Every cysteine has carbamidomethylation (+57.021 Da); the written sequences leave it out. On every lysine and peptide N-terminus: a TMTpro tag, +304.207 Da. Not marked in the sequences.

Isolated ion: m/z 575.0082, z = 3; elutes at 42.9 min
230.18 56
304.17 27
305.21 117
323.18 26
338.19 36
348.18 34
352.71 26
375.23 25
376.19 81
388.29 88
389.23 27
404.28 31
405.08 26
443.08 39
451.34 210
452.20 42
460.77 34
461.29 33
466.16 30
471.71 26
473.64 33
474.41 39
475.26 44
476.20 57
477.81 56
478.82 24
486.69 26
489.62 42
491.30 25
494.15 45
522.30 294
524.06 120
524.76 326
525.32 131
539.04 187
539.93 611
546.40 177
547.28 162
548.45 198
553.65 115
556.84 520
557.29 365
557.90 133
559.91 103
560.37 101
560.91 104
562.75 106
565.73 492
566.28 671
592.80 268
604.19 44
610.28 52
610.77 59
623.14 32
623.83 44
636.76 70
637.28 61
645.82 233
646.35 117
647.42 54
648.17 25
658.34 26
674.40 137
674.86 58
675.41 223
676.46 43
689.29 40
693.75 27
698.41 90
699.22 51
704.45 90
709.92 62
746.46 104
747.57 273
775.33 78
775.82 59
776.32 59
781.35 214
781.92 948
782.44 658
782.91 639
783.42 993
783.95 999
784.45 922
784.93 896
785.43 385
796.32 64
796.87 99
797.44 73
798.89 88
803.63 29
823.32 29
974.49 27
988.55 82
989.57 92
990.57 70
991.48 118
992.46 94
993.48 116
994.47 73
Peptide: AGLEQQAGGRK
Confidence: 0.90
Other possibilities: none close
Modified residues: only the fixed ones
Theoretical neutral mass: 1722.0034 Da
Precursor mass error: -0.3 ppm
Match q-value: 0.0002
From protein: Putative lipoprotein (KY5_3299c, A0A291Q9Z6)
Measured neutral mass: 1722.003 Da
Order taken from the database: Q5-R10
Fragment matches:
524.76,y7++
645.82,y9++
675.41,b4
451.34,y1
546.40,b3
674.40,y10++
704.45,y4-NH3
376.19,b1
676.46,b4 isotope
452.20,y1 isotope

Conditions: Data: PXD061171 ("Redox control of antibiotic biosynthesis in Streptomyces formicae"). The sample under study is from Streptomyces formicae. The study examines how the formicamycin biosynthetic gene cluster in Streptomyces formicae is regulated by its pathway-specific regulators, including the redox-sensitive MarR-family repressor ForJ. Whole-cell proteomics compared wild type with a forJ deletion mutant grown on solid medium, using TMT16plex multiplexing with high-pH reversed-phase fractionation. The sample: material: whole-cell biomass; medium: SFM agar; time: 5 days growth. Proteolytic enzyme: trypsin. MS/MS on Orbitrap Eclipse, fragmentation by CID. The fragment scans are low resolution (about ±0.5 m/z).